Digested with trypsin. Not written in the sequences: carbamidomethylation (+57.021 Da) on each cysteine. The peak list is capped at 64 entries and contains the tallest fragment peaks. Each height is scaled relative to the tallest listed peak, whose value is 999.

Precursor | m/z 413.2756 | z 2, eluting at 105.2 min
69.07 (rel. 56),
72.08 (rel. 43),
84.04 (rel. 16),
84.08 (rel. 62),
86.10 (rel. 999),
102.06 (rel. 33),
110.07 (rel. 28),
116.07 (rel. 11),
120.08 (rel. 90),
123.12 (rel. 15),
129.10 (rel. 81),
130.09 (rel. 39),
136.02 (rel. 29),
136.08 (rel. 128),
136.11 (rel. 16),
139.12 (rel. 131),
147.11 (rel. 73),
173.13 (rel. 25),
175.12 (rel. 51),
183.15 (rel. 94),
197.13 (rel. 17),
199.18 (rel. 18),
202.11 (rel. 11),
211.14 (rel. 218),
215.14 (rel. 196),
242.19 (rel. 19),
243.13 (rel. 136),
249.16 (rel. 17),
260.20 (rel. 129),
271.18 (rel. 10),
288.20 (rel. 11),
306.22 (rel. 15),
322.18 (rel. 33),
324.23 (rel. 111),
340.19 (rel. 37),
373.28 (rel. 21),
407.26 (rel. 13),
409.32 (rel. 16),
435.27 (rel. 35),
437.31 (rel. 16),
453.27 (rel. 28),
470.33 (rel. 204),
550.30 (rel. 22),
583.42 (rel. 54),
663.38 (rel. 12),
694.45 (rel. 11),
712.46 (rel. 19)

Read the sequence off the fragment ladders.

The neutral mass is 824.537 Da for the 2+ precursor at m/z 413.2756.

With water plus a proton (19.018) as the starting point, the y ladder from the C-terminus reads:
y1 147.11: +128.09 = K
y2 260.20: +113.09 = L/I
y3 373.28: +113.08 = L/I
y4 470.33: +97.05 = P
y5 583.42: +113.09 = L/I
y6 712.46: +129.04 = E
Taking the last y ion from MH+ leaves 113.08 = L/I

From the N-terminus, the b series, with one proton (1.007) as its origin:
b2 243.13: +242.12 = possibly E + L/I, or K + N (order not shown)
b4 453.27: +210.14 = possibly L/I + P (order not shown)
Remaining mass between the last b ion and MH+ - H2O: 354.26 = a gap, left open

The matching peptide is IELPLLK; 824.537 Da is its calculated mass. The mass differences alone cannot distinguish L from I.

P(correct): 0.99
Peaks accounted for: y1 147.11 | y2 260.20 | y3 373.28 | y4 470.33 | y5 583.42 | y6 712.46 | b2 243.13 | b4 453.27 | y1-H2O 129.10 | y1-NH3 130.09 | y2-H2O 242.19 | y6-H2O 694.45 | a2 215.14 | LP-CO internal 183.15 | LP internal 211.14 | ELP-H2O internal 322.18 | LPL internal 324.23 | ELP internal 340.19 | LPLL internal 437.31 | E-H2O immonium 84.04 | K-NH3 immonium 84.08 | L/I immonium 86.10 | E immonium 102.06